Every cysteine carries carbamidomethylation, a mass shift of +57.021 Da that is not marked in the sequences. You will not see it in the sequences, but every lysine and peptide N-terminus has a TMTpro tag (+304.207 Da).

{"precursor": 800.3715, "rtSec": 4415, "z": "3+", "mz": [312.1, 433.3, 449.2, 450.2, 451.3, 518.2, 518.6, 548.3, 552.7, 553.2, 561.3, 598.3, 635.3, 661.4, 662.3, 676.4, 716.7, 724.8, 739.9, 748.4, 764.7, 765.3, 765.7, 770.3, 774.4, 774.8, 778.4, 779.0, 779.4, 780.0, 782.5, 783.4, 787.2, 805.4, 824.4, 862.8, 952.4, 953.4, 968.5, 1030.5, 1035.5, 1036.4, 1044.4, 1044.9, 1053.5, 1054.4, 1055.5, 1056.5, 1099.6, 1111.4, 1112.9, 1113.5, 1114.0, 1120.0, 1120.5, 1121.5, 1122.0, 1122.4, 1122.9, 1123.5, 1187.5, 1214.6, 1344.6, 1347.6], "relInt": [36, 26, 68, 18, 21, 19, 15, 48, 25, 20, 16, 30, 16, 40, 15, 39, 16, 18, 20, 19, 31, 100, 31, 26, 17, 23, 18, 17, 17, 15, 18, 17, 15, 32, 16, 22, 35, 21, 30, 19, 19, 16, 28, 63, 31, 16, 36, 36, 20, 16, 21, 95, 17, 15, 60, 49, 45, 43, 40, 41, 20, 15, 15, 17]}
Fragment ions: 312.1 [y2 +HR]; 449.2 [y3 +H]; 548.3 [y4 +V]; 661.4 [y5 +L]; 968.5 [y7 +CF]; 1055.5 [y8 +S]; 724.8 [y11 2+ +TCM]; 862.8 [y13 2+ +EF]; 433.3 [b1 +Q]; 561.3 [b2 +Q]; 676.4 [b3 +D]; 805.4 [b4 +E]; 952.4 [b5 +F]; 1053.5 [b6 +T]; 1344.6 [b8 +CM]; 1044.9 [b14 2+]; 1113.5 [b15 2+ +H]; 1035.5 [b6-H2O or b14-H2O 2+]; 450.2 [y3 iso1]; 662.3 [y5 iso1]; 953.4 [b5 iso1]; 1054.4 [b6 iso1]
Top hit: QQDEFTCMSCFLVHHR 99%
Elemental formula: C96[13C]7H156N28[15N]2O30S3 | Monoisotopic mass: 2398.0941 Da | Precursor error: -0.6 ppm | Bonds covered: 13 of 15 | Source protein: dUTPase (KY5_5993, A0A291QH28) | Organism: Streptomyces formicae | Neutral mass: 2398.093 Da

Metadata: Sample source (organism): Streptomyces formicae. The sample: material: whole-cell biomass; medium: SFM agar; time: 5 days growth. Digestion: trypsin. Fragmentation: CID; instrument: Orbitrap Eclipse. Fragment tolerance: 0.5 m/z.